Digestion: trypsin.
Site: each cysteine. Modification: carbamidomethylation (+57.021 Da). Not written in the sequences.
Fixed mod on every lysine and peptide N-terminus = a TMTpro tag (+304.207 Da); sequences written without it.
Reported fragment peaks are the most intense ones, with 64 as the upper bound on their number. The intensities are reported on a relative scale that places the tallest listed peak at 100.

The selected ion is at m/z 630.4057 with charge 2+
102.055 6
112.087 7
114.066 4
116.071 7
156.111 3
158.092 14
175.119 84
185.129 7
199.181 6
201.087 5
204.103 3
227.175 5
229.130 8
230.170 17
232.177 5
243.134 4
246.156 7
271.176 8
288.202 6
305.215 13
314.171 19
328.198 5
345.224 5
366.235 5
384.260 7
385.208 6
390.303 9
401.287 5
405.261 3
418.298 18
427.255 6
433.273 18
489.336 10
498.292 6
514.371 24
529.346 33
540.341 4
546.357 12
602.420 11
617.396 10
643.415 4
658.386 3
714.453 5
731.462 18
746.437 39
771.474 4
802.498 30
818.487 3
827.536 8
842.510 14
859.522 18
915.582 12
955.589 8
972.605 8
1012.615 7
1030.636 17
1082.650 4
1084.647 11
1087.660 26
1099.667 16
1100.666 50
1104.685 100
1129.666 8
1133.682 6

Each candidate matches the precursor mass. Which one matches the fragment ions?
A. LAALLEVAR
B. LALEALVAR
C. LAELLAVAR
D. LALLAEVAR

(B)

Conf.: 99%
Ion assignments: y1 = 175.119 | y2 = 246.156 | y3 = 345.224 | y5 = 529.346 | y6 = 658.386 | y7 = 771.474 | y8 = 842.510 | b1 = 418.298 | b2 = 489.336 | b3 = 602.420 | b4 = 731.462 | b5 = 802.498 | b6 = 915.582 | y1-NH3 = 158.092 | y2-NH3 = 229.130 | y3-NH3 = 328.198 | a1 = 390.303 | int. ALE = 314.171 | int. ALEA = 385.208 | int. LEAL = 427.255 | Imm-E = 102.055 | Imm-R-NH3 = 112.087 | tag ion = 305.215